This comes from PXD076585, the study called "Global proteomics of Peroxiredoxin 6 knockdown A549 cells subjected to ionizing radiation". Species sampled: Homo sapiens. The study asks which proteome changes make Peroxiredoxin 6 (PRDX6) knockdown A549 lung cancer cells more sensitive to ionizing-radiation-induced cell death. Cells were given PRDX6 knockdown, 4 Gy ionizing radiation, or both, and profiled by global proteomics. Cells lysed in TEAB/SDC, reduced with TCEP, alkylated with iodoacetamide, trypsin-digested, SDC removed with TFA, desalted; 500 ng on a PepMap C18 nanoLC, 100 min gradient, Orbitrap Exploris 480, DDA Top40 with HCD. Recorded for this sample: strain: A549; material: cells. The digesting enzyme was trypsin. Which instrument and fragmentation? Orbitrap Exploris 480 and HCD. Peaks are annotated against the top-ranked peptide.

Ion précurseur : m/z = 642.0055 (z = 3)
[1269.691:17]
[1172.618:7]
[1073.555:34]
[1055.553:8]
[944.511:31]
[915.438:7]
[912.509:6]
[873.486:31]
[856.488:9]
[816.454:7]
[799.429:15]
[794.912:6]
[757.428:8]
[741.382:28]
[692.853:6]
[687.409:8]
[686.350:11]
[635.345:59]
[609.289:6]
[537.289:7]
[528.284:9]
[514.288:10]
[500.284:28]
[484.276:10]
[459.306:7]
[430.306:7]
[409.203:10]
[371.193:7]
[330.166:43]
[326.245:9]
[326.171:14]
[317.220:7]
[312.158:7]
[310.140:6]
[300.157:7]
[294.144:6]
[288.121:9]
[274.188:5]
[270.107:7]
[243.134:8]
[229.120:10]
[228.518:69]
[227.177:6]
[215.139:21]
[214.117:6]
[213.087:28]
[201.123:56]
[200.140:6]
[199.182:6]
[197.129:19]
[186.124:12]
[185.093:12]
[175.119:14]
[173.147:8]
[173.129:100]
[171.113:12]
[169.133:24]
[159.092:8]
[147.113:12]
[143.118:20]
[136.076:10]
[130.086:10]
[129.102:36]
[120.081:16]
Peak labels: 175.119 (y1) | 274.188 (y2) | 459.306 (y3) | 687.409 (y5) | 816.454 (y6) | 873.486 (y7) | 944.511 (y8) | 1073.555 (y9) | 537.289 (y9^2) | 1172.618 (y10) | 1269.691 (y11) | 635.345 (y11^2) | 692.853 (y12^2) | 741.382 (y13^2) | 201.123 (b2) | 330.166 (b3) | 799.429 (y6-NH3) | 1055.553 (y9-H2O) | 528.284 (y9-H2O^2) | 312.158 (b3-H2O) | 173.129 (a2) | 169.133 (internal PV-CO) | 185.093 (internal PD-CO) | 197.129 (internal PV) | 213.087 (internal PD) | 215.139 (internal EI-CO) | 229.120 (internal VE) | 243.134 (internal EI) | 300.157 (internal VEA) | 310.140 (internal PDP) | 326.171 (internal IPD) | 609.289 (internal PDPVEA)
Interpretation: TVEIPDPVEAGEEVK(cam)VR (confidence 0.85)
Formula: C83H138N22O30 | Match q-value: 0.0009 | Protein match: Protein-glutamine gamma-glutamyltransferase 2 (TGM2, P21980) | Observed mass: 1922.995 Da | Order not shown by the fragments: T1-V2, E13-V14